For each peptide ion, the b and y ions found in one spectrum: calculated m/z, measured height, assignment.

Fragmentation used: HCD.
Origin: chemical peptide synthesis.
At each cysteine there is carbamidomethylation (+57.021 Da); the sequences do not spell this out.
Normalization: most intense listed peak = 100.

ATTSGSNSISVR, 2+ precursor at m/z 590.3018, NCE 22
[
173.09 19 b2
175.12 8 y1
274.14 3 b3
274.19 7 y2
361.17 8 b4
361.22 29 y3
410.22 1 y8(2+)
418.19 4 b5
453.74 4 y9(2+)
474.30 9 y4
504.26 100 y10(2+)
505.23 3 b6
554.78 14 y11(2+)
561.34 12 y5
619.27 4 b7
675.38 15 y6
706.30 2 b8
762.41 19 y7
819.43 48 y8
906.46 41 y9
1005.48 1 b11
1007.51 28 y10
]

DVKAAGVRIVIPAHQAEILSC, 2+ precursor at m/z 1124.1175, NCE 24
[
179.05 4 y1
778.46 13 b15(2+)
813.98 11 b16(2+)
820.39 4 y7
878.50 38 b17(2+)
935.04 77 b18(2+)
953.02 4 y18(2+)
957.45 5 y8
991.58 100 b19(2+)
1009.62 14 b10
1035.10 55 b20(2+)
1066.60 19 y20(2+)
1122.70 64 b11
1125.54 55 y10
1238.62 6 y11
1290.79 5 b13
1427.85 8 b14
]

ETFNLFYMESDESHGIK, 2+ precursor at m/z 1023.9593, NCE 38
[
147.11 28 y1
231.10 31 b2
260.20 8 y2
317.22 52 y3
378.17 27 b3
454.28 100 y4
492.21 23 b4
541.31 77 y5
605.29 36 b5
670.35 56 y6
785.38 24 y7
872.41 52 y8
1001.45 58 y9
1132.49 72 y10
1295.56 81 y11
1442.63 47 y12
1555.71 8 y13
]

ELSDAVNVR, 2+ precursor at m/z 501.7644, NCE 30
[
175.12 11 y1
243.13 12 b2
274.19 7 y2
279.67 1 y5(2+)
330.17 1 b3
337.19 2 y6(2+)
380.70 3 y7(2+)
388.23 45 y3
487.30 46 y4
558.34 57 y5
673.36 36 y6
760.39 100 y7
873.48 2 y8
]

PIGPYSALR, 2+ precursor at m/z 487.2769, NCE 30
[
175.12 9 y1
211.14 32 b2
268.17 14 b3
288.20 2 y2
305.17 1 y5(2+)
353.70 8 y6(2+)
359.24 2 y3
382.21 7 y7(2+)
438.75 3 y8(2+)
446.27 4 y4
609.34 7 y5
706.39 15 y6
763.41 100 y7
799.43 4 b8
876.49 16 y8
]

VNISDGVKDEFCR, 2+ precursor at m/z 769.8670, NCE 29
[
175.12 12 y1
214.12 100 b2
327.20 13 b3
335.15 6 y2
414.23 5 b4
427.69 6 y6(2+)
477.23 1 y7(2+)
482.22 17 y3
505.74 12 y8(2+)
529.26 2 b5
563.25 8 y9(2+)
586.28 6 b6
606.77 43 y10(2+)
611.26 31 y4
663.31 58 y11(2+)
685.35 4 b7
720.33 44 y12(2+)
726.29 40 y5
854.38 54 y6
928.47 6 b9
953.45 10 y7
1010.47 65 y8
1057.52 2 b10
1125.50 34 y9
1212.53 87 y10
1325.62 22 y11
1439.66 4 y12
]

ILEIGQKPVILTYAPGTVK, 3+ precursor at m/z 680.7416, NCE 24
[
147.11 6 y1
227.18 62 b2
251.16 2 y5(2+)
356.22 48 b3
368.21 4 y7(2+)
404.25 3 y4
418.73 11 y8(2+)
440.27 3 b8(2+)
469.30 14 b4
475.27 8 y9(2+)
489.80 10 b9(2+)
501.30 51 y5
526.32 4 b5
546.34 17 b10(2+)
572.34 48 y6
602.89 6 b11(2+)
629.87 5 y12(2+)
653.41 11 b12(2+)
654.38 13 b6
693.92 10 y13(2+)
735.40 69 y7
782.48 4 b7
786.46 60 y15(2+)
836.45 81 y8
843.00 50 y16(2+)
907.52 100 y17(2+)
949.54 32 y9
964.07 17 y18(2+)
978.60 24 b9
1062.62 6 y10
1091.68 30 b10
1204.77 9 b11
1258.74 13 y12
]

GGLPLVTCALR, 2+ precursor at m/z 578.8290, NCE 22
[
175.12 1 y1
228.13 4 b3
288.20 1 y2
325.19 1 b4
359.24 1 y3
438.27 3 b5
465.27 100 y8(2+)
519.27 3 y4
521.81 4 y9(2+)
537.34 5 b6
620.32 10 y5
638.39 1 b7
719.39 7 y6
798.42 1 b8
832.47 3 y7
869.45 1 b9
929.52 14 y8
982.54 1 b10
]

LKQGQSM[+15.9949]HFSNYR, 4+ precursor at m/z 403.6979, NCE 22
[
175.12 18 y1
242.19 9 b2
309.49 7 b8(3+)
338.18 14 y2
343.67 16 y5(2+)
353.16 4 y8(3+)
370.24 5 b3
412.20 17 y6(2+)
414.85 7 y10(3+)
452.23 19 y3
457.54 13 y11(3+)
463.73 22 b8(2+)
479.89 5 b12(3+)
485.71 13 y7(2+)
529.23 100 y8(2+)
539.26 57 y4
593.26 11 y9(2+)
621.77 15 y10(2+)
685.80 11 y11(2+)
686.33 24 y5
823.38 10 y6
]

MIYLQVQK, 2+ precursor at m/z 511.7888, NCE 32
[
147.11 9 y1
245.13 33 b2
275.17 16 y2
308.19 1 y5(2+)
374.24 21 y3
389.73 3 y6(2+)
408.20 7 b3
446.27 1 y7(2+)
502.30 19 y4
615.38 27 y5
649.34 1 b5
748.41 1 b6
778.45 100 y6
891.53 14 y7
]

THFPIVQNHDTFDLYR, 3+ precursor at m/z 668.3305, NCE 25
[
175.12 2 y1
239.11 42 b2
338.18 1 y2
386.18 32 b3
451.27 4 y3
533.75 1 y8(2+)
537.78 2 b9(2+)
590.77 1 y9(2+)
595.29 1 b10(2+)
645.81 2 b11(2+)
654.80 2 y10(2+)
695.39 1 b6
704.34 9 y11(2+)
713.36 1 y5
719.35 1 b12(2+)
760.88 3 y12(2+)
776.86 3 b13(2+)
809.40 100 y13(2+)
814.41 5 y6
823.45 1 b7
833.40 1 b14(2+)
882.94 90 y14(2+)
929.44 5 y7
937.49 2 b8
951.47 1 y15(2+)
1066.50 3 y8
1180.54 3 y9
1308.60 2 y10
1407.67 2 y11
]